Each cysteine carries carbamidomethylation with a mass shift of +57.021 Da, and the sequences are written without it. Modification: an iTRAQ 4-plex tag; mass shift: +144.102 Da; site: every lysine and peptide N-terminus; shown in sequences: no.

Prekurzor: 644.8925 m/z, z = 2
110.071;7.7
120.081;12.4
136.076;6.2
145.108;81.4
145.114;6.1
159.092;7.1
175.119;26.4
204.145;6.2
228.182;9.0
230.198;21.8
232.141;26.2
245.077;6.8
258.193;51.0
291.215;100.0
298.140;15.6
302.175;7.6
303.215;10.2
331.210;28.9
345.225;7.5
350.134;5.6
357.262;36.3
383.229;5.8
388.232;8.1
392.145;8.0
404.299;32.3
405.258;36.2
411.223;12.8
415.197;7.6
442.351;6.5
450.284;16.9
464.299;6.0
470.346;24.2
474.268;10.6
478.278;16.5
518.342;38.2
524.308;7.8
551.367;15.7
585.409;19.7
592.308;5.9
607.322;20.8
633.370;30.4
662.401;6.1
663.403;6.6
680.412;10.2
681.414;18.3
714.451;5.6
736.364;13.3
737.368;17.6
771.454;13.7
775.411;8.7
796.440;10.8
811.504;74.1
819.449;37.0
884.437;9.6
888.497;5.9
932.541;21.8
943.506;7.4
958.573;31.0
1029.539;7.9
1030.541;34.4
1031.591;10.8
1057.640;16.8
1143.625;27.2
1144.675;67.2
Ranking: {"LVLWDINK": "90%"}
Formula: C56[13C]6H101N13[15N]2O14; Calculated monoisotopic mass: 1287.7794 Da; Error: -7.0 ppm; Explained intensity: 41%; Bond coverage: 7 of 7; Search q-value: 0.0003; Measured neutral mass: 1287.770 Da; Residues the ladder does not order: none
Assigned peaks: {"y1": 291.22, "intact tag": 145.11, "b1": 258.19, "y3": 518.34, "y5": 819.45, "b2": 357.26, "y2": 405.26, "y4": 633.37, "b3": 470.35, "y6": 932.54, "a1": 230.20, "b5": 771.45, "y2-NH3": 388.23, "LWD internal": 415.20, "imm. W": 159.09, "a3": 442.35}

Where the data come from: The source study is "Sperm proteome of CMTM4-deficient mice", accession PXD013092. Sample from Mus musculus. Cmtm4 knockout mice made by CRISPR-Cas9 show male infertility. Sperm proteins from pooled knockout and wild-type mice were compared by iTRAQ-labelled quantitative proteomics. Experimental condition: material: sperm; itraq mix: Cmtm4 knockout and wild type. Digested with trypsin. Tandem mass spectra were obtained on Q Exactive.